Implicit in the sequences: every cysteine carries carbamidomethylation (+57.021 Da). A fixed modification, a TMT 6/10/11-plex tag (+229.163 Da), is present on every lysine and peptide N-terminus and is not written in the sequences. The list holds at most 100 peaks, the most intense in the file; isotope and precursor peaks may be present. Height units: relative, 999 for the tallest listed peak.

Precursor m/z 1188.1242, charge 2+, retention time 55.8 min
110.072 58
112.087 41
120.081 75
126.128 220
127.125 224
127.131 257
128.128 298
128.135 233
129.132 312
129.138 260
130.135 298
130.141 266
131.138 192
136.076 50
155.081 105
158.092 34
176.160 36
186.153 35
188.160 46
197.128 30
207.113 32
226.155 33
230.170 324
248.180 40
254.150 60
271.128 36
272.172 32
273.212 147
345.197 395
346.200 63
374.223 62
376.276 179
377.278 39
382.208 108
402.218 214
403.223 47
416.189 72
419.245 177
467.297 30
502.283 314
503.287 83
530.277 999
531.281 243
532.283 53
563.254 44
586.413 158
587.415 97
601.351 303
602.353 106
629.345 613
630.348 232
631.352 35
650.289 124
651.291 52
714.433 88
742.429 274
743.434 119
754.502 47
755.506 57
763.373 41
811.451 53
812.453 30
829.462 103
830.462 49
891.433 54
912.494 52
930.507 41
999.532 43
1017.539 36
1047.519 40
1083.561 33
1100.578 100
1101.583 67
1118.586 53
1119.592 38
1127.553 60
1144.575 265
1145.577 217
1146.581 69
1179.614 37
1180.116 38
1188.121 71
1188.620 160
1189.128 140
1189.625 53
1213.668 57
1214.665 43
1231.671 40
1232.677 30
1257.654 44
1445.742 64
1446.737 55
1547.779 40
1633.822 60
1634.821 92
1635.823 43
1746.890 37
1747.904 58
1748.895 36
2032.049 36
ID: DGQVISTSTLPGVQISFSD(-h2o)GR (0.85)
Chemical formula: C100[13C]4H168N27[15N]O35
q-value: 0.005
Source protein: Titin (Ttn, A2ASS6)
Residues: 42-62
Protein's organism: Mus musculus
Measured neutral mass: 2374.234 Da
Ions assigned: 416.189 = y4, 563.254 = y5 +F, 650.289 = y6 +S, 763.373 = y7 +I, 891.433 = y8 +Q, 1047.519 = y10 +GV, 1144.575 = y11 +P, 1257.654 = y12 +L, 1445.742 = y14 +ST, 1633.822 = y16 +ST, 1746.890 = y17 +I, 345.197 = b1 +D, 402.218 = b2 +G, 530.277 = b3 +Q, 629.345 = b4 +V, 742.429 = b5 +I, 829.462 = b6 +S, 930.507 = b7 +T, 1017.539 = b8 +S, 1118.586 = b9 +T, 1231.671 = b10 +L, 158.092 = y1-NH3, 1127.553 = y11-NH3, 811.451 = b6-H2O, 912.494 = b7-H2O, 999.532 = b8-H2O, 1100.578 = b9-H2O, 1213.668 = b10-H2O, 374.223 = a2, 502.283 = a3, 601.351 = a4, 714.433 = a5, 1179.614 = p-NH3++, 1188.121 = p++, 155.081 = internal PG, 254.150 = internal PGV, 382.208 = internal PGVQ, 112.087 = imm(R-NH3), 120.081 = imm(F), 230.170 = intact tag, 126.128 = tag reporter, 127.125 = tag reporter, 127.131 = tag reporter, 128.128 = tag reporter, 128.135 = tag reporter, 129.132 = tag reporter, 129.138 = tag reporter, 130.135 = tag reporter, 130.141 = tag reporter, 131.138 = tag reporter, 346.200 = b1 isotope, 403.223 = b2 isotope, 503.287 = a3 isotope, 531.281 = b3 isotope, 532.283 = b3 2nd isotope, 602.353 = a4 isotope, 630.348 = b4 isotope, 631.352 = b4 2nd isotope, 651.291 = y6 isotope, 743.434 = b5 isotope, 812.453 = b6-H2O isotope, 830.462 = b6 isotope, 1101.583 = b9-H2O isotope, 1119.592 = b9 isotope, 1145.577 = y11 isotope, 1146.581 = y11 2nd isotope, 1180.116 = p-NH3++ isotope, 1188.620 = p++ isotope, 1189.128 = p++ 2nd isotope, 1189.625 = p++ 3rd isotope, 1214.665 = b10-H2O isotope, 1232.677 = b10 isotope, 1446.737 = y14 isotope, 1634.821 = y16 isotope, 1635.823 = y16 2nd isotope, 1747.904 = y17 isotope, 1748.895 = y17 2nd isotope

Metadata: The sample is from Mus musculus. Experimental condition: strain: C57BL/6 background; material: tibialis anterior muscle; health: mixed: healthy and Duchenne muscular dystrophy models; time: 16 weeks of age; multiplexed genotypes: wild type, mdx, mdx52 (3 mice each); fraction: IEF fraction 16. Digest: trypsin. Spectra were recorded on Q Exactive using HCD fragmentation.